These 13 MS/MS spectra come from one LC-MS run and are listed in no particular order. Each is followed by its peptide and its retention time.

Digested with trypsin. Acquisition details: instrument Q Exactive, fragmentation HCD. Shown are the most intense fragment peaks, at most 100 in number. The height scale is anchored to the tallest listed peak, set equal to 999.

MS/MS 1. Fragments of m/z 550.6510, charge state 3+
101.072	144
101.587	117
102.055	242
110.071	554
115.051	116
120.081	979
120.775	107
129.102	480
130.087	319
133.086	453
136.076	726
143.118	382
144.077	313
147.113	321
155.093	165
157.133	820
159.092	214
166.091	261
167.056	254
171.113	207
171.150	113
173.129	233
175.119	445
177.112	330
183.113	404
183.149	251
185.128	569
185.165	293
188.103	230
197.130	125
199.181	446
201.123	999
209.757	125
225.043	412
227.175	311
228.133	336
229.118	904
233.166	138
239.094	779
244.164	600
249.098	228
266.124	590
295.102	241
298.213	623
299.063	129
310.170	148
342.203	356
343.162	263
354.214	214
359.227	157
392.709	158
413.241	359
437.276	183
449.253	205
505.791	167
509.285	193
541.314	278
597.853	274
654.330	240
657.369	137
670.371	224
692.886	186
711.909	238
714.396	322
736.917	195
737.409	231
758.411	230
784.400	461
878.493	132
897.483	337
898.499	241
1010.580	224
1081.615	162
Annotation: Imm-Q = 101.072 | Imm-H = 110.071 | b2 = 115.051 | Imm-F = 120.081 | y1-H2O = 129.102 | y1-NH3 = 130.087 | y1 = 147.113 | b3 = 228.133 | y2 = 244.164 | int(LLA) = 298.213 | int(LDL) = 342.203 | b4 = 343.162 | y3-H2O = 354.214 | y6++ = 392.709 | int(DLLA) = 413.241 | y7++ = 449.253 | y8++ = 505.791 | y4 = 509.285 | y9++ = 541.314 | y10++ = 597.853 | y12++ = 711.909 | y6 = 784.400 | y7 = 897.483 | y8 = 1010.580 | y9 = 1081.615
Possible identities:
  GGLDLLALLFQHQPK: 0.99
tR = 166.9 min

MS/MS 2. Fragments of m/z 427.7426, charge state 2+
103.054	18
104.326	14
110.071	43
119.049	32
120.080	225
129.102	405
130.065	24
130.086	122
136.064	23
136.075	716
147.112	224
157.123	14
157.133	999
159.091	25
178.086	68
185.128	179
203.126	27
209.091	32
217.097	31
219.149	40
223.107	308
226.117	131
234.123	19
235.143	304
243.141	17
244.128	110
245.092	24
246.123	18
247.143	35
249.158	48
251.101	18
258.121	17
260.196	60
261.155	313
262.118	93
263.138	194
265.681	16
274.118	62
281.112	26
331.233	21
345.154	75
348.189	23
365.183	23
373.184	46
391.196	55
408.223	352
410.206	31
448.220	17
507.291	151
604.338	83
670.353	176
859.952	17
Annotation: Imm-F = 120.080 | y1-H2O = 129.102 | y1-NH3 = 130.086 | Imm-Y = 136.075 | y1 = 147.112 | a2 = 157.133 | b2 = 185.128 | int(VF-CO) = 219.149 | int(FN-CO) = 234.123 | int(YV-CO) = 235.143 | y2-NH3 = 244.128 | int(VF) = 247.143 | y2 = 261.155 | int(FN) = 262.118 | int(YV) = 263.138 | b3 = 348.189 | y3-NH3 = 391.196 | y3 = 408.223 | int(YVF) = 410.206 | y4 = 507.291 | y5 = 670.353
Possible identities:
  ALYVFNK: 0.98
tR = 59.9 min

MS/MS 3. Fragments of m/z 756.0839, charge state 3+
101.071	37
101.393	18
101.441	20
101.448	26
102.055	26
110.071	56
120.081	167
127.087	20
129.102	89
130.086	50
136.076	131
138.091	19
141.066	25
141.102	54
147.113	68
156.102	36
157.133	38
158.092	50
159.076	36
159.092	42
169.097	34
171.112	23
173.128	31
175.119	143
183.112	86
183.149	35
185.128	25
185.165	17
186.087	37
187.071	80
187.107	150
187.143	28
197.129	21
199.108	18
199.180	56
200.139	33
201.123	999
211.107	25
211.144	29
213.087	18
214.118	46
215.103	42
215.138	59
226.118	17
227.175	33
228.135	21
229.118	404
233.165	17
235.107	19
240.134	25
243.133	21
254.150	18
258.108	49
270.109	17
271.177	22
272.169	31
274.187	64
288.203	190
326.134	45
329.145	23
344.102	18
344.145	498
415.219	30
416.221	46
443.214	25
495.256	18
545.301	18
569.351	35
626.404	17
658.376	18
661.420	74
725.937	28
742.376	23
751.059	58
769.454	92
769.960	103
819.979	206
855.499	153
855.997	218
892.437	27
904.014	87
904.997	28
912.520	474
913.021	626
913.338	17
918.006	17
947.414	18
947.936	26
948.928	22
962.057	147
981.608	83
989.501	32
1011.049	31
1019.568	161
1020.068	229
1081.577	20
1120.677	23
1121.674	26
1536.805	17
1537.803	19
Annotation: Imm-Q = 101.071 | Imm-E = 102.055 | int(AI-CO) = 157.133 | y1-NH3 = 158.092 | y1 = 175.119 | int(PL-CO) = 183.149 | int(AI) = 185.128 | int(NA) = 186.087 | int(DV-CO) = 187.107 | int(LI-CO) = 199.180 | a2 = 201.123 | b2-H2O = 211.107 | int(PL) = 211.144 | int(VN) = 214.118 | int(DV) = 215.103 | int(EI-CO) = 215.138 | int(LI) = 227.175 | b2 = 229.118 | int(EI) = 243.133 | int(QE) = 258.108 | y2-NH3 = 271.177 | y2 = 288.203 | b3-H2O = 326.134 | int(DVN) = 329.145 | b3 = 344.145 | a4 = 415.219 | b4 = 443.214 | y4 = 545.301 | y11++ = 661.420 | y12++ = 725.937 | y13++ = 769.454 | y13++ 13C = 769.960 | y14++ = 819.979 | y15++ = 855.499 | y15++ 13C = 855.997 | y16-NH3++ = 904.014 | y16++ = 912.520 | y16++ 13C = 913.021 | y17++ = 962.057 | y8 = 981.608 | y18-NH3++ = 1011.049 | y18++ = 1019.568 | y18++ 13C = 1020.068 | y9-NH3 = 1120.677 | y9-NH3 13C = 1121.674
Possible identities:
  DLDVNATSEAIRPLILQEIR: 0.99
tR = 141.3 min

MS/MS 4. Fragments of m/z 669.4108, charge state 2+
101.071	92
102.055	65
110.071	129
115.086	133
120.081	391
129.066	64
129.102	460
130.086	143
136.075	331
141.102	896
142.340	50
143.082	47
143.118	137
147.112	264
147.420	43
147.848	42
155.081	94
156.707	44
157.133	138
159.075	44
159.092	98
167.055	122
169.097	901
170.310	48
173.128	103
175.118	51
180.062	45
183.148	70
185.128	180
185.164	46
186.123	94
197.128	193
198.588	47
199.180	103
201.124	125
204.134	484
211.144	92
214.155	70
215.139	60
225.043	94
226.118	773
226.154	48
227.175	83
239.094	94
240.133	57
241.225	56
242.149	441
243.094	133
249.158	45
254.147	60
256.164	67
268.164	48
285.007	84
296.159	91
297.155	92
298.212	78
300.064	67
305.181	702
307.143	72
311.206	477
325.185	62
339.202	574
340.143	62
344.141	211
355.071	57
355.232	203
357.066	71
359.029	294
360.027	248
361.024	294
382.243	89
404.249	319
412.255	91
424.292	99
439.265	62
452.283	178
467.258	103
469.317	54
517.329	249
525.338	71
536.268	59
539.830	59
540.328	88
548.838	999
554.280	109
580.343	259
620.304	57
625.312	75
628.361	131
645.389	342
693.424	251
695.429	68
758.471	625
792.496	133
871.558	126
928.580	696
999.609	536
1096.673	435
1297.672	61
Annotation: a2 = 101.071 | b2 = 129.066 | y1-H2O = 129.102 | y1-NH3 = 130.086 | int(PA-CO) = 141.102 | y1 = 147.112 | int(TG) = 159.075 | int(PA) = 169.097 | int(VT-CO) = 173.128 | int(LP-CO) = 183.148 | y2-H2O = 186.123 | int(LL-CO) = 199.180 | int(VT) = 201.124 | y2 = 204.134 | int(LP) = 211.144 | a3 = 214.155 | int(PAG) = 226.118 | int(LL) = 227.175 | b3 = 242.149 | int(GLP) = 268.164 | y3 = 305.181 | a4 = 311.206 | b4 = 339.202 | int(LLQ) = 355.232 | y4 = 404.249 | int(GLLQ) = 412.255 | a6 = 439.265 | int(PAGLL) = 452.283 | b6 = 467.258 | y5 = 517.329 | y11-H2O++ = 539.830 | y11-NH3++ = 540.328 | y11++ = 548.838 | b7 = 580.343 | y6-NH3 = 628.361 | y6 = 645.389 | b8 = 693.424 | y7 = 758.471 | y8 = 871.558 | y9 = 928.580 | y10 = 999.609 | y11 = 1096.673
Possible identities:
  AGLPAGLLQIVTGK: 0.99
tR = 140.7 min

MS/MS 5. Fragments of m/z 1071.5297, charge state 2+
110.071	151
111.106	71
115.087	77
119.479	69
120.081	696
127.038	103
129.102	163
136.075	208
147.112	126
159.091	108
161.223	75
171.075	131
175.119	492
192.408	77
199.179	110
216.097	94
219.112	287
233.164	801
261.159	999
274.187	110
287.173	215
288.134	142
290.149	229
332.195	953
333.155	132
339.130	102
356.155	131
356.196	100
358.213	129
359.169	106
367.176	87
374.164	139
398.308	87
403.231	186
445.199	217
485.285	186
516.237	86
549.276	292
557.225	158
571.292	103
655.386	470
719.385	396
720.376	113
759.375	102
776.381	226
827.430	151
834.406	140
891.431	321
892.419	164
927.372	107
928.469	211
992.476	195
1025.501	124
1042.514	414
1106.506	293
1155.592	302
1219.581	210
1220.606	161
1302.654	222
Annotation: Imm-F = 120.081 | y1 = 175.119 | int(TN) = 216.097 | int(FA) = 219.112 | a2 = 233.164 | b2 = 261.159 | y2 = 274.187 | int(FAA) = 290.149 | b3 = 332.195 | int(NAF) = 333.155 | int(ASTN) = 374.164 | b4 = 403.231 | y5 = 549.276 | y7-CH4SO = 655.386 | y7 = 719.385 | b8-NH3 = 759.375 | b8 = 776.381 | y9-CH4SO = 827.430 | y8 = 834.406 | y9 = 891.431 | y10 = 992.476 | y11-CH4SO = 1042.514 | y11 = 1106.506 | y12 = 1219.581
Possible identities:
  IFAASTNAFINTGDGLGM(ox)AVR: 0.99
tR = 113.7 min

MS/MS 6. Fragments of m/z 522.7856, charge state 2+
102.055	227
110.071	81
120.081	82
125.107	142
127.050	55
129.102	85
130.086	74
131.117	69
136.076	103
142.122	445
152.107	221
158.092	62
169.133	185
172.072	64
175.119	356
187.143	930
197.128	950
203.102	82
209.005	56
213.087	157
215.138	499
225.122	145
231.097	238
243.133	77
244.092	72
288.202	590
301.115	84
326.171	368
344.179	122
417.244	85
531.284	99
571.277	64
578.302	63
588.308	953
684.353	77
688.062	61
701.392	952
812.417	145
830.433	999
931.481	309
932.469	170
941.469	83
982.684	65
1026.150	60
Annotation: Imm-E = 102.055 | y1-NH3 = 158.092 | int(GN) = 172.072 | y1 = 175.119 | a2 = 187.143 | b2-H2O = 197.128 | int(TE-CO) = 203.102 | int(TE-H2O) = 213.087 | b2 = 215.138 | int(EL-H2O) = 225.122 | int(TE) = 231.097 | int(EL) = 243.133 | int(NE) = 244.092 | y2 = 288.202 | int(GNE) = 301.115 | b3-H2O = 326.171 | b3 = 344.179 | y3 = 417.244 | y4 = 531.284 | y5-NH3 = 571.277 | y5 = 588.308 | y6 = 701.392 | y7-H2O = 812.417 | y7 = 830.433 | y8 = 931.481
Possible identities:
  LTELGNEIR: 0.99
tR = 51.1 min

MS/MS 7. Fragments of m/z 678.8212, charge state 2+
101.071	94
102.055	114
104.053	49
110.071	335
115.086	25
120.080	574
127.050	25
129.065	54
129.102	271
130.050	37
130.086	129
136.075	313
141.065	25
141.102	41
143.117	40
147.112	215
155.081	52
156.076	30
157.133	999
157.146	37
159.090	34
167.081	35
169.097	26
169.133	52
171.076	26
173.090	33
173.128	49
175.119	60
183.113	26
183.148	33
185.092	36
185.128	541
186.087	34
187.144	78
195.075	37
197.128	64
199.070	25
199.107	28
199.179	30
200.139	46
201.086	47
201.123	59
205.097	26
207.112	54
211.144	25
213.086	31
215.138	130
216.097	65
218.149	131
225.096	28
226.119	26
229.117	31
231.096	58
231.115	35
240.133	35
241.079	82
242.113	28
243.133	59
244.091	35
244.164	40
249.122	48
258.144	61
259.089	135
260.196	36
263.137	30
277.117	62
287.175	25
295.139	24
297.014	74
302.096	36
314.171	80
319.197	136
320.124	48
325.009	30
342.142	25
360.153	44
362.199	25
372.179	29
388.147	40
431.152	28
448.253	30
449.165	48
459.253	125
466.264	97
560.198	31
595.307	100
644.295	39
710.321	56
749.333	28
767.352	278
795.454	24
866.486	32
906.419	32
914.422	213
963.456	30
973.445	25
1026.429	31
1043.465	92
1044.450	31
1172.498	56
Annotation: Imm-E = 102.055 | Imm-F = 120.080 | y1-H2O = 129.102 | y1-NH3 = 130.086 | y1 = 147.112 | int(TA-H2O) = 155.081 | a2 = 157.133 | int(TA) = 173.090 | b2 = 185.128 | y2-H2O = 200.139 | y2-NH3 = 201.123 | int(FG) = 205.097 | int(LE-CO) = 215.138 | y2 = 218.149 | int(EE-CO) = 231.096 | int(EE-H2O) = 241.079 | int(LE) = 243.133 | int(FT) = 249.122 | int(EE) = 259.089 | int(EF) = 277.117 | int(GDE) = 302.096 | b3 = 314.171 | y3 = 319.197 | int(FGD) = 320.124 | y4-H2O = 448.253 | int(EFGD) = 449.165 | y4 = 466.264 | y5 = 595.307 | y7 = 767.352 | y8 = 914.422 | y9-NH3 = 1026.429 | y9 = 1043.465 | y10 = 1172.498
Possible identities:
  ALEEFGDEFTAK: 0.99
tR = 88.3 min

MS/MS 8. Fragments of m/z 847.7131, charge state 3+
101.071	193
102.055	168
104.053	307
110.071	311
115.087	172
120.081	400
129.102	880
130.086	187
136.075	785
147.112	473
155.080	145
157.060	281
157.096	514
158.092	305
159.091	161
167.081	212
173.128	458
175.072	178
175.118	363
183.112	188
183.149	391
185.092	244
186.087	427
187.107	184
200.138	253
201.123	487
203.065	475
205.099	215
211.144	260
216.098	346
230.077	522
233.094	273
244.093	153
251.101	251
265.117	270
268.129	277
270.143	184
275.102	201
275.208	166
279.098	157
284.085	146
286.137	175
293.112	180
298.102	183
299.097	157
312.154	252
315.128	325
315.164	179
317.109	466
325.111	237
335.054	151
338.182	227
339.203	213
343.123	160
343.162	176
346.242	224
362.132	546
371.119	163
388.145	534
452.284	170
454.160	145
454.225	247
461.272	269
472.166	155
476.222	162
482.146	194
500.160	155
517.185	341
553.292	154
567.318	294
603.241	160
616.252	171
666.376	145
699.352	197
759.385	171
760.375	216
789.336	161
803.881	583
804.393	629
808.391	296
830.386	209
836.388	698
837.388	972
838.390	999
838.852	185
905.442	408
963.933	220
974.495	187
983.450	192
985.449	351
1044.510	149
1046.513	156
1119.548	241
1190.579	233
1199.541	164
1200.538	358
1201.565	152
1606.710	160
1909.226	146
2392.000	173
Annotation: Imm-E = 102.055 | Imm-M = 104.053 | y1-H2O = 129.102 | y1-NH3 = 130.086 | y1 = 147.112 | a2 = 175.072 | b2 = 203.065 | int(PST-H2O) = 268.129 | y2 = 275.208 | int(PST) = 286.137 | b3-H2O = 299.097 | int(NAE) = 315.128 | int(DAK) = 315.164 | b3 = 317.109 | y3 = 346.242 | b4-NH3 = 371.119 | b4 = 388.145 | y4 = 461.272 | b5-NH3 = 500.160 | b5 = 517.185 | int(PSTMAD) = 603.241 | b6 = 616.252 | y15++ = 803.881 | y16-H2O++ = 838.390 | y8 = 905.442 | y10 = 1119.548 | y11 = 1190.579
Possible identities:
  SDNAEVTMSPSTMADVTDVEDAKK: 0.99
tR = 89.1 min

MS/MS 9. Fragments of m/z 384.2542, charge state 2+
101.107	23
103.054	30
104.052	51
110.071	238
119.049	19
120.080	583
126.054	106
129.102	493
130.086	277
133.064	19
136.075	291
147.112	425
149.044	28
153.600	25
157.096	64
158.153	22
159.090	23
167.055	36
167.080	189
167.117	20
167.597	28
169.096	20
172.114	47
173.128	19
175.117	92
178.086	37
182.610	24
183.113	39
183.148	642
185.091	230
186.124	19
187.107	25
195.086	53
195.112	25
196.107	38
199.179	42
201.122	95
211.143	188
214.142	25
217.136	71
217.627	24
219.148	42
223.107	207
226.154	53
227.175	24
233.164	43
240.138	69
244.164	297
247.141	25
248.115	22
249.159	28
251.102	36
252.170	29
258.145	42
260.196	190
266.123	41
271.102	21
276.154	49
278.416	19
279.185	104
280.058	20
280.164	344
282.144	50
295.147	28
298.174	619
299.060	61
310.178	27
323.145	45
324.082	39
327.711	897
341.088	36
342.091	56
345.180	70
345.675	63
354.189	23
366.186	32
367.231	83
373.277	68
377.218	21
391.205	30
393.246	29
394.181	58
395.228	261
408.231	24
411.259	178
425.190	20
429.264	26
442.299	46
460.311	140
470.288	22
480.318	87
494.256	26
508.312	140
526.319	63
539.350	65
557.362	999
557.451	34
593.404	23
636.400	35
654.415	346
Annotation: Imm-K = 101.107 | y1-H2O = 129.102 | y1-NH3 = 130.086 | y1 = 147.112 | int(PS-CO) = 157.096 | int(PS-H2O) = 167.080 | int(PP-CO) = 167.117 | int(SL-CO) = 173.128 | int(SL-H2O) = 183.113 | a2 = 183.148 | int(PS) = 185.091 | int(PP) = 195.112 | int(LI-CO) = 199.179 | int(SL) = 201.122 | b2 = 211.143 | int(LI) = 227.175 | y2 = 260.196 | y5++ = 279.185 | int(PSL-H2O) = 280.164 | int(PPS) = 282.144 | int(PSL) = 298.174 | y6++ = 327.711 | a4 = 367.231 | y3 = 373.277 | b4-H2O = 377.218 | b4 = 395.228 | int(PSLI) = 411.259 | y4-H2O = 442.299 | y4 = 460.311 | a5 = 480.318 | b5 = 508.312 | y5-H2O = 539.350 | y5 = 557.362 | y6-H2O = 636.400 | y6 = 654.415
Possible identities:
  LPPSLIK: 0.99
tR = 48.9 min

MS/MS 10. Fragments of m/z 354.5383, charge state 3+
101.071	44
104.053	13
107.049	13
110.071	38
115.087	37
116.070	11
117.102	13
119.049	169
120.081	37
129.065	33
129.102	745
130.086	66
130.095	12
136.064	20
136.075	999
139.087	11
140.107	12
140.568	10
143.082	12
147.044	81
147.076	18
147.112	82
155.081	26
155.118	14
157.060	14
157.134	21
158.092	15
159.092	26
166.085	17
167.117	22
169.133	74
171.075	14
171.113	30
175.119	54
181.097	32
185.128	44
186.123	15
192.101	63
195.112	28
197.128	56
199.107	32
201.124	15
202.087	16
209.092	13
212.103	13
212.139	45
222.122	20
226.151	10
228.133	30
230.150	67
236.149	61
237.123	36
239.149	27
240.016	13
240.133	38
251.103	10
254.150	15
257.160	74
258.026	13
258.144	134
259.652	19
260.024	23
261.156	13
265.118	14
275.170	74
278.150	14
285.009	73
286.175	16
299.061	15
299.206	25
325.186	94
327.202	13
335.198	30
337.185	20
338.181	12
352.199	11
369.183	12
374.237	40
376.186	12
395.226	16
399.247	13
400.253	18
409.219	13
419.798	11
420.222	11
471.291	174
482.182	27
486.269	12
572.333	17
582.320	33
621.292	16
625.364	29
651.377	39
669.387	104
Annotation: Imm-Q = 101.071 | y1-H2O = 129.102 | y1-NH3 = 130.086 | Imm-Y = 136.075 | y1 = 147.112 | y4++ = 236.149 | a2 = 237.123 | y2-H2O = 257.160 | y2-NH3 = 258.144 | b2 = 265.118 | y2 = 275.170 | int(PVQ) = 325.186 | int(TKP) = 327.202 | y6++ = 335.198 | y3 = 374.237 | b3-NH3 = 376.186 | int(PTPV) = 395.226 | y7++ = 399.247 | y4 = 471.291 | y5 = 572.333 | y6-H2O = 651.377 | y6 = 669.387
Possible identities:
  YTKPTPVQK: 0.99
tR = 11.0 min

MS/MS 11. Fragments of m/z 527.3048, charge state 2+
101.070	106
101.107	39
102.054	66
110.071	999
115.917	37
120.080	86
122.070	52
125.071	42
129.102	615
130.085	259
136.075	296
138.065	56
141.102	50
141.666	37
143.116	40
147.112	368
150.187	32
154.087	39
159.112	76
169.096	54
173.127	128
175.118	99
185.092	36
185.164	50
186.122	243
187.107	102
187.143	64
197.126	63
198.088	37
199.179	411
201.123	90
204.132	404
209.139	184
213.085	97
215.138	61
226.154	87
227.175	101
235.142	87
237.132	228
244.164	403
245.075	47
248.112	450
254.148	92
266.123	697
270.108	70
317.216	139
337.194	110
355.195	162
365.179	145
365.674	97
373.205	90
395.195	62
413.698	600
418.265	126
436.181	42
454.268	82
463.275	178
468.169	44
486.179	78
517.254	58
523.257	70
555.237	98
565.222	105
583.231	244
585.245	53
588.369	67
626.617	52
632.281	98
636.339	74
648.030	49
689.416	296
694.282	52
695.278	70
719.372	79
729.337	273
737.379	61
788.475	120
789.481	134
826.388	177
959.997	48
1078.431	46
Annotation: a2 = 101.070 | Imm-K = 101.107 | Imm-H = 110.071 | y1-H2O = 129.102 | y1-NH3 = 130.085 | y1 = 147.112 | y2-H2O = 186.122 | y2-NH3 = 187.107 | y2 = 204.132 | b3-H2O = 248.112 | b3 = 266.123 | y3 = 317.216 | int(TGIT) = 373.205 | y4 = 418.265 | y9-H2O++ = 454.268 | y9++ = 463.275 | b6 = 523.257 | y6 = 588.369 | b7 = 636.339 | y7 = 689.416 | b8-H2O = 719.372 | b8 = 737.379 | y8 = 788.475
Possible identities:
  GAHVTGITLGK: 0.99
tR = 34.9 min

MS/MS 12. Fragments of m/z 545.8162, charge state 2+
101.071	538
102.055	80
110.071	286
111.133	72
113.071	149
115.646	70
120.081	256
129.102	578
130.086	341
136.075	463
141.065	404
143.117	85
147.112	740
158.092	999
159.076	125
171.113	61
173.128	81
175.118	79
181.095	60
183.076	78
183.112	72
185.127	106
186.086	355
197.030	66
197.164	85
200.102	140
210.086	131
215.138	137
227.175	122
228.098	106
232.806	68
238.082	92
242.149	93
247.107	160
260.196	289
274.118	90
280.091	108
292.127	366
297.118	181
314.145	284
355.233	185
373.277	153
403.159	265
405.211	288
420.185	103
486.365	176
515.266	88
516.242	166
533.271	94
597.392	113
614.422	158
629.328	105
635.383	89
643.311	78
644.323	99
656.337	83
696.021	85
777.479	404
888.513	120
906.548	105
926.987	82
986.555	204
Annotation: Imm-Q = 101.071 | y1-H2O = 129.102 | y1-NH3 = 130.086 | Imm-Y = 136.075 | y1 = 147.112 | a2 = 158.092 | b2 = 186.086 | int(AQ) = 200.102 | int(LL) = 227.175 | int(QL) = 242.149 | y2 = 260.196 | int(QY) = 292.127 | b3-NH3 = 297.118 | b3 = 314.145 | int(QLL) = 355.233 | y3 = 373.277 | int(YQL) = 405.211 | int(QYQ) = 420.185 | y4 = 486.365 | int(QYQL) = 533.271 | y5-NH3 = 597.392 | y5 = 614.422 | y6 = 777.479 | y7-NH3 = 888.513
Possible identities:
  NAQYQLLIK: 0.99
tR = 70.0 min

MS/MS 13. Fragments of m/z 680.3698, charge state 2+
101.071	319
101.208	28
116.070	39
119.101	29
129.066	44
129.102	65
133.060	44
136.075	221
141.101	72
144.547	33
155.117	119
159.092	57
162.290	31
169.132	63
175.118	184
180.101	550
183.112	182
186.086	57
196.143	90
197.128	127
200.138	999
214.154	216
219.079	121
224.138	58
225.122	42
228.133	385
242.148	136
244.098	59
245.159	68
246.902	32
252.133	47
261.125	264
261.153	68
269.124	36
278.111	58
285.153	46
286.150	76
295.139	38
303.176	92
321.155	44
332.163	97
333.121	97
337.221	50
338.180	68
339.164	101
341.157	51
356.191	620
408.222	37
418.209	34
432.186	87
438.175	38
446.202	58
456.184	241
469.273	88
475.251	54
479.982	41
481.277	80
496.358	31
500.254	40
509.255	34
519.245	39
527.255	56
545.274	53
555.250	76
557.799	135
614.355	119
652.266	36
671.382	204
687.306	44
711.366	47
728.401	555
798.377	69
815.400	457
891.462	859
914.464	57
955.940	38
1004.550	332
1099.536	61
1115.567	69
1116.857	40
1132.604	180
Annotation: Imm-Q = 101.071 | Imm-Y = 136.075 | y1 = 175.118 | a2 = 200.138 | int(IQ-CO) = 214.154 | b2 = 228.133 | int(IQ) = 242.148 | int(YGG) = 278.111 | y2-NH3 = 286.150 | y2 = 303.176 | b3-H2O = 338.180 | b3-NH3 = 339.164 | b3 = 356.191 | b4 = 469.273 | y10-H2O++ = 557.799 | y5 = 614.355 | y6 = 671.382 | y7 = 728.401 | y8 = 891.462 | y9 = 1004.550 | y10-NH3 = 1115.567 | y10 = 1132.604
Possible identities:
  NIQIYGGPTIQR: 0.99
tR = 74.6 min